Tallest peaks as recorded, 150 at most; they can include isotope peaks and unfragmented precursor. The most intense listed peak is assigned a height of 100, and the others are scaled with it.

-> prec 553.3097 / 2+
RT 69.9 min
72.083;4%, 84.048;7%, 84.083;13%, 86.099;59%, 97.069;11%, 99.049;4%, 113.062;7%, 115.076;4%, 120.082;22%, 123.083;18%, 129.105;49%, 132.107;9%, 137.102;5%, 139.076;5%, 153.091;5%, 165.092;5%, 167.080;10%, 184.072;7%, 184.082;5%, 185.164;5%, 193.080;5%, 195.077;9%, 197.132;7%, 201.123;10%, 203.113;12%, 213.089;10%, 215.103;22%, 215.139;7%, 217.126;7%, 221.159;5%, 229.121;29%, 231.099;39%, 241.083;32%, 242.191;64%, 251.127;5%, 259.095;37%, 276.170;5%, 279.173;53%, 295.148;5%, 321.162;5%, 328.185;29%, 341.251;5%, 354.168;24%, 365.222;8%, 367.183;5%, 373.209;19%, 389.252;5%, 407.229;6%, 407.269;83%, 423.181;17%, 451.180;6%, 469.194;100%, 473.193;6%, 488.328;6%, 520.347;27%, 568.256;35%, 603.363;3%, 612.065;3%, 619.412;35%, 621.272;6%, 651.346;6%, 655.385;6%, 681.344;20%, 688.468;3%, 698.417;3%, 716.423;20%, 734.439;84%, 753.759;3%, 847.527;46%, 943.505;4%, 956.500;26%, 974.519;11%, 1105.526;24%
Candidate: EELDVLKFL, 99%
Modified residues: none; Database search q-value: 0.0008; Stretches of unproven order: none
Peak assignments:
| m/z | ion |
|---|---|
| 72.08 | immonium V |
| 86.10 | immonium L/I |
| 120.08 | immonium F |
| 215.10 | internal DV |
| 231.10 | a2 |
| 241.08 | b2-18 |
| 259.10 | b2 |
| 276.17 | internal KF |
| 279.17 | y2 |
| 328.19 | internal LDV |
| 354.17 | b3-18 |
| 389.25 | y3-18 |
| 407.27 | y3 |
| 469.19 | b4-18 |
| 520.35 | y4 |
| 568.26 | b5-18 |
| 619.41 | y5 |
| 681.34 | b6-18 |
| 716.42 | y6-18 |
| 734.44 | y6 |
| 847.53 | y7 |
| 956.50 | b8-18 |
| 974.52 | b8 |

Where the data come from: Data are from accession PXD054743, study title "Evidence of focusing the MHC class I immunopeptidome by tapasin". The material is from Homo sapiens. The study asks whether the peptide-editing chaperone tapasin focuses the MHC class I peptide repertoire toward high-affinity ligands. MHC class I peptides were eluted from 721.220 cells engineered to express tapasin and one of three closely related allomorphs: HLA-B*44:02 (tapasin dependent), HLA-B*44:05 (tapasin independent) or HLA-B*44:05 W147A (tapasin dependent). The peptides of each line were fractionated into pools and analysed by mass spectrometry. Non-denaturing cell lysis, MHC class I immunoaffinity purification with pan-HLA class I antibody W6/32, acid elution of peptides, fractionation into 9 peptide pools per line; DDA on a SCIEX TripleTOF 5600+. The experiment did not involve protease digestion of the sample. MS used: TripleTOF 5600.